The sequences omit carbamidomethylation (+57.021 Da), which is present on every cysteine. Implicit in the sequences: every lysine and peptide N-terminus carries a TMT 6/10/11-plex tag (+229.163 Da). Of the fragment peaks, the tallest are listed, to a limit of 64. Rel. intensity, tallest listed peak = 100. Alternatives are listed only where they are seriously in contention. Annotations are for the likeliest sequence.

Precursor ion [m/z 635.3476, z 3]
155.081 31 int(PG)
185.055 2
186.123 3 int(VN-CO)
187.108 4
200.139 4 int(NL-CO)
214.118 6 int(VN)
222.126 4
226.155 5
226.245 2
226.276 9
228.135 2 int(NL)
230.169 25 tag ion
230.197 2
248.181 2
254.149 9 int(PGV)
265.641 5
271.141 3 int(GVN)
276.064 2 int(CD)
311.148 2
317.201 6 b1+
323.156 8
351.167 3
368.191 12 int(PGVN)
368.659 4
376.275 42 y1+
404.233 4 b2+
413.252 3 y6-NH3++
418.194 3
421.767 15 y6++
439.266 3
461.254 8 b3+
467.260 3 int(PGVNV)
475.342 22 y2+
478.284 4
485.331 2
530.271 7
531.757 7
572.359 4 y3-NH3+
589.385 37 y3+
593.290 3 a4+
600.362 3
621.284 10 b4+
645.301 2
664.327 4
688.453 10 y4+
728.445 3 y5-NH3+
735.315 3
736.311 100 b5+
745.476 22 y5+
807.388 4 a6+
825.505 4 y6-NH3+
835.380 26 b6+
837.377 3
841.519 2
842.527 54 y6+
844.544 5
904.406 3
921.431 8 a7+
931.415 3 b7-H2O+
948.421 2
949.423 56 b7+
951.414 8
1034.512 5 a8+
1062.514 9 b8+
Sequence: SSGCDVNLPGVNVK
ID confidence: 99%
Other possibilities: -
Modified residues: only the fixed ones
Backbone bonds with an ion: 13 of 13
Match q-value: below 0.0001
Source protein: Neuroblast differentiation-associated protein AHNAK (AHNAK, Q09666)
Protein positions: 5499-5512

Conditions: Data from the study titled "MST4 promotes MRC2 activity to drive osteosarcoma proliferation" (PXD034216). The sample comes from Homo sapiens. Experimental condition: strain: SaOS-2; material: osteosarcoma cells; tmt mix: MST4 overexpression and empty vector control, three replicates each. Proteolysis was carried out with trypsin. Data were collected with HCD fragmentation on Orbitrap Fusion.